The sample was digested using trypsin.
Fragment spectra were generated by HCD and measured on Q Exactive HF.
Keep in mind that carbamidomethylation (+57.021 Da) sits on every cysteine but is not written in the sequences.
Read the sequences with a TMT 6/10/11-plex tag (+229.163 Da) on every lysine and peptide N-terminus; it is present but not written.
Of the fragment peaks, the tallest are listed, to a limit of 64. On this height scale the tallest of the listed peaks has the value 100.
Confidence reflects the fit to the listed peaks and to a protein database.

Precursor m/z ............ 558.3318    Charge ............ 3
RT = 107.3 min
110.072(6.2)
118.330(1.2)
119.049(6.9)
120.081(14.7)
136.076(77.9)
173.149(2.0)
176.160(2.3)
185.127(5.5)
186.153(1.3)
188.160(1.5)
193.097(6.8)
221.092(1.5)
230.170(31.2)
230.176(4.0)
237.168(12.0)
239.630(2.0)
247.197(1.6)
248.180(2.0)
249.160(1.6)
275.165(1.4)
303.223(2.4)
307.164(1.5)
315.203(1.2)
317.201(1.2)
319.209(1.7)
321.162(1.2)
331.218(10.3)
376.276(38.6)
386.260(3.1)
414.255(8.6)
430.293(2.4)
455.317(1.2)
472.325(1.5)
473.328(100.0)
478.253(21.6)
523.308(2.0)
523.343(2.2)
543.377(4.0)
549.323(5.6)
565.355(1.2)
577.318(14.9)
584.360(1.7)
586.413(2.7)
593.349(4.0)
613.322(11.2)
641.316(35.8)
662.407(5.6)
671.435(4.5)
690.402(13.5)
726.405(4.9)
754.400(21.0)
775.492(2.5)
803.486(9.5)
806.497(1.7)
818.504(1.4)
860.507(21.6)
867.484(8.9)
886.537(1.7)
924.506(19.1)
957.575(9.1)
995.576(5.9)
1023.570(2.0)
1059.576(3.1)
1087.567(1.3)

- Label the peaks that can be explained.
  136.076 (Y immonium); 193.097 (internal-GY-CO); 221.092 (internal-GY); 230.170 (tag ion); 237.168 (y2++); 303.223 (a1); 331.218 (b1); 376.276 (y1); 414.255 (b2-CH4SO); 455.317 (y2-H2O); 473.328 (y2); 478.253 (b2); 577.318 (b3-CH4SO); 586.413 (y3); 613.322 (a3); 641.316 (b3); 690.402 (b4-CH4SO); 726.405 (a4); 754.400 (b4); 803.486 (b5-CH4SO); 806.497 (y5); 860.507 (b6-CH4SO); 867.484 (b5); 924.506 (b6); 1023.570 (b7-CH4SO); 1059.576 (a7); 1087.567 (b7)

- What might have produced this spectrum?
  TM[+15.9949]YLLGYIPK (almost certain, 99%)

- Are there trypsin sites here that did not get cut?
  Zero.

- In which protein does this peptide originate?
  Coatomer subunit beta' (COPB2, P35606), residues 560 to 569.

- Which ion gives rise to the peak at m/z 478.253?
  m/z 478.253 is labelled b2, which refers to the first 2 residues (TM), charge 1+.